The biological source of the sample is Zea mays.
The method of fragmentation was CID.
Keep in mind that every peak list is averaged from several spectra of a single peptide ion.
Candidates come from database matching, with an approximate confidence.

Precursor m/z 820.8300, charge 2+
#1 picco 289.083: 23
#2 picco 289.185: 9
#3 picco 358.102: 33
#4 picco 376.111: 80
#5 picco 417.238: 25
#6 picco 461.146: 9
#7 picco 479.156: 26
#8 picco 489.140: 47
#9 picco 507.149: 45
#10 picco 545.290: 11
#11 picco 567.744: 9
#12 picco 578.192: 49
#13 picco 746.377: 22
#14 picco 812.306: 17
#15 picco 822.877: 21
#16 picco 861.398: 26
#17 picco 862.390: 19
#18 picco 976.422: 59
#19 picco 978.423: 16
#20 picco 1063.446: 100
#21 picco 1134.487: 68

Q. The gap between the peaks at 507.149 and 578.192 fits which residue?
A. Gap: 71.043 | Match: alanine (A) | Residue mass: 71.037

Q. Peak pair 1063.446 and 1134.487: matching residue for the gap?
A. Gap: 71.041 | Match: alanine (A) | Residue mass: 71.037

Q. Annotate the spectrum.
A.
289.185  y3 +AAK
417.238  y5 +GA
545.290  y6 +Q
746.377  y8 +SN
861.398  y9 +D
976.422  y10 +D
1063.446  y11 +S
1134.487  y12 +A
567.744  y12 2+
289.083  b2 +[Acetyl]-MD
376.111  b3 +S
507.149  b4 +M
578.192  b5 +A
358.102  b3-H2O
489.140  b4-H2O
479.156  a4
812.306  parent-NH3 2+
862.390  y9 isotope

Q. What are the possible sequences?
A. [Acetyl]-MDSMASDDSNQGAAAK
Confidence: 99%